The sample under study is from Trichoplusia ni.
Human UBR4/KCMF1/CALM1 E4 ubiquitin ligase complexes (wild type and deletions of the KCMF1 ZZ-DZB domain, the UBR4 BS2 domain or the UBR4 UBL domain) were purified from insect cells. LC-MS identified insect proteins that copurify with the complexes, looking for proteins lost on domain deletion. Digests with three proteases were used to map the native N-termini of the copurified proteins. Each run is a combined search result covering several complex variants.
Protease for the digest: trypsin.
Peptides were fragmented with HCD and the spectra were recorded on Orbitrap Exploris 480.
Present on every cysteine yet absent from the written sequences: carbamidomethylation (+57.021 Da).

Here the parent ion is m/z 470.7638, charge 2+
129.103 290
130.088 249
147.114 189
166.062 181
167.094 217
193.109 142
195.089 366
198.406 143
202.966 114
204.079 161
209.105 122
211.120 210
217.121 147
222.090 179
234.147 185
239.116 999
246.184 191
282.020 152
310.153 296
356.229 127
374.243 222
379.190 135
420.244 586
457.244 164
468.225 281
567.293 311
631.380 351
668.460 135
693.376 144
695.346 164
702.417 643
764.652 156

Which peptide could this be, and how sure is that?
{"THASAVQVK": "99%"}

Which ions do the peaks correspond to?
147.114	y1+
246.184	y2+
374.243	y3+
631.380	y6+
702.417	y7+
420.244	y8++
239.116	b2+
310.153	b3+
468.225	b5+
567.293	b6+
695.346	b7+
129.103	y1-H2O+
130.088	y1-NH3+
356.229	y3-H2O+
211.120	a2+
209.105	int(HA)

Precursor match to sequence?
The calculated m/z equals 470.7642; accordingly, the error equals -0.8 ppm.

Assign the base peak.
m/z 239.116: b2+, the first 2 residues (TH), charge 1+.